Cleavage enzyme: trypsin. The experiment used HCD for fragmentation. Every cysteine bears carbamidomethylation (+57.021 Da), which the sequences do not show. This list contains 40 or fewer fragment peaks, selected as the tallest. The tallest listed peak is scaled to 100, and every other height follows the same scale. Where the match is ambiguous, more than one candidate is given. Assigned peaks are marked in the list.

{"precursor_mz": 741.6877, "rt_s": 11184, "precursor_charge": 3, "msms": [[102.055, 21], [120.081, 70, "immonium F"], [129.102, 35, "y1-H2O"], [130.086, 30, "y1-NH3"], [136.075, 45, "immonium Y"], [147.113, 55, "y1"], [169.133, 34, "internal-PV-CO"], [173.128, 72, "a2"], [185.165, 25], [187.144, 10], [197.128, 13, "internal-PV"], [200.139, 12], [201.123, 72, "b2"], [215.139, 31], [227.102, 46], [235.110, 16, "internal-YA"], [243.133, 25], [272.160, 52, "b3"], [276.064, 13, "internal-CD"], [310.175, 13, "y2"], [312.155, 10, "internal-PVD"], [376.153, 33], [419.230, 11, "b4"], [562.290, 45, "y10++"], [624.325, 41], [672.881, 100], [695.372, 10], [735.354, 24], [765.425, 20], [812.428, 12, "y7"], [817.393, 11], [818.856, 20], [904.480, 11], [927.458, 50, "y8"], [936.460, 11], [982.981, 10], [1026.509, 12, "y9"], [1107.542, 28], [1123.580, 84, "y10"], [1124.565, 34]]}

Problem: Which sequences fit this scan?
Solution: SLAFYATCDAPVDNAGFLYK (99%)

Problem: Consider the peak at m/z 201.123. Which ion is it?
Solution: m/z 201.123 is due to b2, that is, the first 2 residues (SL), charge 1+.